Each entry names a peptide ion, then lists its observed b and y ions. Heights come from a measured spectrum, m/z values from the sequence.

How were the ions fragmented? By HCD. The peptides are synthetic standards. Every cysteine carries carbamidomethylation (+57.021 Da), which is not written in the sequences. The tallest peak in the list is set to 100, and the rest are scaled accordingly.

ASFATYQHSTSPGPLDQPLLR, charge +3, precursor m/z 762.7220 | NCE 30
159.08 ... 8 b2+
175.12 ... 17 y1+
288.20 ... 7 y2+
306.14 ... 18 b3+
377.18 ... 9 b4+
401.29 ... 2 y3+
476.28 ... 60 y8++
478.23 ... 3 b5+
498.34 ... 58 y4+
504.80 ... 9 y9++
553.32 ... 100 y10++
596.84 ... 10 y11++
626.40 ... 76 y5+
641.29 ... 2 b6+
741.43 ... 71 y6+
759.41 ... 19 y14++
854.51 ... 28 y7+
904.97 ... 12 y16++
906.41 ... 9 b8+
951.56 ... 46 y8+
955.49 ... 28 y17++
991.01 ... 23 y18++
993.44 ... 8 b9+
1008.58 ... 54 y9+
1056.52 ... 2 b20++
1064.54 ... 11 y19++
1094.49 ... 7 b10+
1105.64 ... 70 y10+
1181.52 ... 20 b11+
1192.67 ... 16 y11+
1293.72 ... 11 y12+
1335.60 ... 11 b13+
1380.75 ... 15 y13+
1517.81 ... 2 y14+

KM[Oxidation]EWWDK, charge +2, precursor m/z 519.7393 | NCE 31
147.11 ... 100 y1+
262.14 ... 97 y2+
276.14 ... 16 b2+
405.18 ... 10 b3+
448.22 ... 53 y3+
455.69 ... 2 y6++
591.26 ... 17 b4+
634.30 ... 43 y4+
763.34 ... 74 y5+
777.34 ... 16 b5+
892.37 ... 34 b6+
910.38 ... 78 y6+

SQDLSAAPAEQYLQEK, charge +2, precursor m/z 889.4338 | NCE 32
147.11 ... 3 y1+
216.10 ... 41 b2+
276.16 ... 6 y2+
331.12 ... 100 b3+
404.21 ... 10 y3+
444.21 ... 9 b4+
517.30 ... 17 y4+
531.24 ... 5 b5+
553.28 ... 4 y9++
602.28 ... 5 b6+
673.32 ... 5 b7+
680.36 ... 14 y5+
808.42 ... 7 y6+
937.46 ... 5 y7+
1008.50 ... 3 y8+
1105.55 ... 79 y9+
1176.59 ... 23 y10+
1247.63 ... 13 y11+
1334.66 ... 17 y12+
1447.74 ... 3 y13+
1562.77 ... 4 y14+

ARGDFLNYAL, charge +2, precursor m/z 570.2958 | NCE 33
132.10 ... 12 y1+
203.14 ... 14 y2+
330.68 ... 3 b6++
387.70 ... 4 b7++
400.19 ... 6 b4+
469.23 ... 8 b8++
547.26 ... 18 b5+
660.35 ... 18 b6+
774.39 ... 100 b7+
937.45 ... 22 b8+
1008.49 ... 7 b9+

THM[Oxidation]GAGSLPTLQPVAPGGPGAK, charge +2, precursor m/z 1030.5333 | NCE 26
239.11 ... 19 b2+
372.22 ... 12 y4+
386.15 ... 13 b3+
429.25 ... 6 y5+
514.21 ... 14 b5+
571.23 ... 5 b6+
583.32 ... 94 y7+
654.36 ... 32 y8+
658.26 ... 9 b7+
771.35 ... 53 b8+
850.48 ... 85 y10+
911.48 ... 14 y20++
957.48 ... 5 b21++
969.45 ... 3 b10+
978.54 ... 16 y11+
980.01 ... 4 y21++
1082.53 ... 16 b11+
1091.62 ... 5 y12+
1210.59 ... 44 b12+
1289.72 ... 100 y14+
1402.81 ... 13 y15+
1406.71 ... 13 b14+
1477.75 ... 32 b15+
1489.84 ... 5 y16+
1546.86 ... 10 y17+
1617.90 ... 5 y18+
1674.92 ... 15 y19+

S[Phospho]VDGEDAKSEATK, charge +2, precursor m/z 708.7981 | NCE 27
147.11 ... 15 y1+
248.16 ... 15 y2+
267.07 ... 5 b2+
319.20 ... 18 y3+
382.10 ... 6 b3+
425.22 ... 1 y8++
439.12 ... 3 b4+
448.24 ... 5 y4+
489.74 ... 3 y9++
518.25 ... 82 y10++
535.27 ... 24 y5+
568.17 ... 5 b5+
575.76 ... 100 y11++
585.22 ... 15 b11++
625.30 ... 38 y12++
663.37 ... 15 y6+
683.19 ... 6 b6+
734.40 ... 27 y7+
849.43 ... 29 y8+
882.32 ... 2 b8+
978.47 ... 7 y9+
1035.50 ... 31 y10+
1098.40 ... 4 b10+
1150.52 ... 16 y11+
1169.44 ... 4 b11+
1270.48 ... 3 b12+

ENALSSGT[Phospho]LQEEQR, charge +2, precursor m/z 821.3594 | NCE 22
175.12 ... 10 y1+
244.09 ... 11 b2+
303.18 ... 14 y2+
315.13 ... 47 b3+
428.21 ... 43 b4+
432.22 ... 24 y3+
515.25 ... 15 b5+
561.26 ... 38 y4+
607.76 ... 10 y10++
664.30 ... 13 y11++
689.32 ... 53 y5+
699.82 ... 19 y12++
802.41 ... 14 y6+
953.40 ... 14 b9+
1040.44 ... 34 y8+
1127.47 ... 51 y9+
1214.50 ... 100 y10+
1327.59 ... 12 y11+
1398.63 ... 9 y12+

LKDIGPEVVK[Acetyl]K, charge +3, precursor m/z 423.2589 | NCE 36
147.11 ... 13 y1+
208.65 ... 2 y3++
242.19 ... 9 b2+
258.18 ... 1 y4++
317.22 ... 100 y2+
357.21 ... 18 b3+
371.23 ... 7 y6++
416.29 ... 49 y3+
470.30 ... 2 b4+
515.36 ... 31 y4+
527.32 ... 19 b5+
644.40 ... 13 y5+
741.45 ... 3 y6+
753.41 ... 4 b7+
798.47 ... 3 y7+

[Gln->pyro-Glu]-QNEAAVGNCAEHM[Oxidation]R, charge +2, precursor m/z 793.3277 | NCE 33
175.12 ... 5 y1+
226.08 ... 9 b2+
322.15 ... 6 y2+
355.12 ... 49 b3+
426.16 ... 100 b4+
459.21 ... 9 y3+
467.19 ... 2 y7++
495.70 ... 10 y8++
497.20 ... 41 b5+
545.23 ... 10 y9++
580.75 ... 5 y10++
588.26 ... 4 y4+
596.27 ... 5 b6+
616.27 ... 3 y11++
653.29 ... 1 b7+
659.29 ... 5 y5+
819.32 ... 5 y6+
933.37 ... 5 y7+
990.39 ... 36 y8+
1089.46 ... 12 y9+
1160.49 ... 6 y10+
1231.53 ... 1 y11+